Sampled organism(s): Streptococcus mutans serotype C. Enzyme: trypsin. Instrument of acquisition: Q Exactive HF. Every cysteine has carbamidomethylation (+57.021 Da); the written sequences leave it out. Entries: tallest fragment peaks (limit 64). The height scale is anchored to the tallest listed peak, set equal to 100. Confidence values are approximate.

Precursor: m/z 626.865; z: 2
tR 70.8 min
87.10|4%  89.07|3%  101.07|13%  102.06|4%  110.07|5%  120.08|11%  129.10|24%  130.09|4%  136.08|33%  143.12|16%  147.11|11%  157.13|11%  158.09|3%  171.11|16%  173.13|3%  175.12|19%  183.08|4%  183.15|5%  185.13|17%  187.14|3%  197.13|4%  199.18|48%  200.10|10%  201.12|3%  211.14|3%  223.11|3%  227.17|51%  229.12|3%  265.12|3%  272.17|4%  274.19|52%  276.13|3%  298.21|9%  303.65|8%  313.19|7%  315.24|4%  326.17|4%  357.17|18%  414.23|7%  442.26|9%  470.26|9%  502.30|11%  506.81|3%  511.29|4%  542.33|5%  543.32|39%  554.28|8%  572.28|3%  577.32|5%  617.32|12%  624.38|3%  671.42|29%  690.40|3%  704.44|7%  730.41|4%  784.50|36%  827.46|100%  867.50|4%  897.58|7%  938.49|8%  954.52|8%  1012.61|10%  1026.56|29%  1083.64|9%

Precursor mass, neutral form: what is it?
(m/z − 1.00728) × 2 = 1251.715 Da.

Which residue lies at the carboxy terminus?
Arginine (R)

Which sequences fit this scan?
{"ILAQPIDLDVR": "99%"}

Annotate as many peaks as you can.
mz,ion
101.07,imm Q
157.13,int. LA-CO
158.09,y_1-NH3
175.12,y_1
183.15,int. PI-CO
185.13,int. LA
199.18,a_2
200.10,int. AQ
201.12,int. ID-CO
211.14,int. PI
227.17,b_2
229.12,int. ID
274.19,y_2
298.21,b_3
313.19,int. LAQ
326.17,int. PID
414.23,y_7^2+
502.30,y_4
617.32,y_5
730.41,y_6
827.46,y_7
938.49,y_8-NH3
1026.56,y_9
Probably mixed in: GLADIIKPALSR/2 at m/z 627.38, with b_2 171.11, b_4 357.17, b_5 470.26, y_5 543.32, y_6 671.42, y_7 784.50, y_8 897.58, y_9 1012.61, y_10 1083.64